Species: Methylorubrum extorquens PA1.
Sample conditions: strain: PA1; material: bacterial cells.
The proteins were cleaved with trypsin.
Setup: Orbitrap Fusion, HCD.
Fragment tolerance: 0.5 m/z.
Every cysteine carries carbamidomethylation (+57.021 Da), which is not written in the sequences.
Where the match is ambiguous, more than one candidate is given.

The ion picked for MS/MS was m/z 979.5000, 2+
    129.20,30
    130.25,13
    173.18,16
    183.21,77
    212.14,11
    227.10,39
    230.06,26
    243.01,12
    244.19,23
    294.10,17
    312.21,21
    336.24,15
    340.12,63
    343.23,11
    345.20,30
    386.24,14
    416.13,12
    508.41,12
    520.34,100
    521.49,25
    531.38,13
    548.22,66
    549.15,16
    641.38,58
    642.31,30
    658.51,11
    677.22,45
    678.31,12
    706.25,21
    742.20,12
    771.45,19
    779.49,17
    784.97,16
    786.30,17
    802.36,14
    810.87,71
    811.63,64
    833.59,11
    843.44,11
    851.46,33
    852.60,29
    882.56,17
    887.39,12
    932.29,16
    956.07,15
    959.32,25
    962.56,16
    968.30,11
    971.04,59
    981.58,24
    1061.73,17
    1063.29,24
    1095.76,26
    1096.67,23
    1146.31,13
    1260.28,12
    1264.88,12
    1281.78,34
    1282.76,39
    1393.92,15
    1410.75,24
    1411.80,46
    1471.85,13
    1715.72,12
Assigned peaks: 244.19 [y2 +PK], 345.20 [y3 +T], 641.38 [y6 +PAK], 851.46 [y8 +PL], 1095.76 [y10 +DE], 1281.78 [y11 +W], 1410.75 [y12 +E], 706.25 [y12++], 810.87 [y14++ +PI], 548.22 [b5], 677.22 [b6 +E], 129.20 [y1-H2O], 227.10 [y2-NH3], 833.59 [y8-H2O], 962.56 [y9-H2O], 531.38 [b5-NH3], 520.34 [a5], 549.15 [b5 isotope], 642.31 [y6 isotope], 678.31 [b6 isotope]
Matches:
#1 [Gln->pyro-Glu]-QPEPIEWDEPLPAKTPK (0.99)
Error: +1.1 ppm | Observed mass: 1956.985 Da | Residues the ladder does not order: Q1-E3, P4-I5, D8-E9, P10-L11, P12-K14, P16-K17